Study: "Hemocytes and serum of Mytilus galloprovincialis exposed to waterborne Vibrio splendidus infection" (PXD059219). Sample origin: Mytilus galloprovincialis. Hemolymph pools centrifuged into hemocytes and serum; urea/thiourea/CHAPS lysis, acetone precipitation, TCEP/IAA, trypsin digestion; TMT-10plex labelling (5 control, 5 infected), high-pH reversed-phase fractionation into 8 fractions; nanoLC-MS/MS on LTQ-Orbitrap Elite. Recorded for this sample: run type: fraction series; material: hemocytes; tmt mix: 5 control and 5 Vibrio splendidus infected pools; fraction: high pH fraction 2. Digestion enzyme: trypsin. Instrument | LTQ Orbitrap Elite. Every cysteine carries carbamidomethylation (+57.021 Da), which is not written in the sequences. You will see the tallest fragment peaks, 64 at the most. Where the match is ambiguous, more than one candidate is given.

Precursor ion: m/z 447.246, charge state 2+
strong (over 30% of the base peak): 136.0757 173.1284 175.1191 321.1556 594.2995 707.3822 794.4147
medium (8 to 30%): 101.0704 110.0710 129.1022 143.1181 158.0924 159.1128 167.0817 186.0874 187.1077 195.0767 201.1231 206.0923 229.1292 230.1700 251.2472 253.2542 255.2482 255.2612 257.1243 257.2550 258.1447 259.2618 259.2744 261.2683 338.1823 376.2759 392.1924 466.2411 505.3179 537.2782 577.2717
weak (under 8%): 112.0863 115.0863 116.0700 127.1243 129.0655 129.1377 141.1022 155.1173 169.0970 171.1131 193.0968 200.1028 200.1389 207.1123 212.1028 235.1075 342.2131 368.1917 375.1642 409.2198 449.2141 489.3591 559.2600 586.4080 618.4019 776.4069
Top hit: VSLGAGAYR, very high, 99%
Mods: none | Molecular formula: C39H64N12O12 | Intensity explained: 66% | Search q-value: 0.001 | Source protein: Aspartate aminotransferase (MGAL_10B071831, A0A8B6G9A0) | Organism: Mytilus galloprovincialis | Neutral mass: 892.477 Da
Assigned peaks:
internal GA-CO: 101.0704
imm R-NH3: 112.0863
internal GA: 129.0655
imm Y: 136.0757
internal LG-CO: 143.1181
y1-NH3: 158.0924
a2: 159.1128
b2-H2O: 169.0970
internal LG: 171.1131
internal SL-CO: 173.1284
y1: 175.1191
internal GAG: 186.0874
b2: 187.1077
internal AGA: 200.1028
internal SL: 201.1231
internal AY-CO: 207.1123
internal AY: 235.1075
internal GAGA: 257.1243
internal SLG: 258.1447
y2-NH3: 321.1556
y2: 338.1823
y3-NH3: 392.1924
y3: 409.2198
y4-NH3: 449.2141
y4: 466.2411
y5: 537.2782
y6-NH3: 577.2717
y6: 594.2995
y7: 707.3822
y8-H2O: 776.4069
y8: 794.4147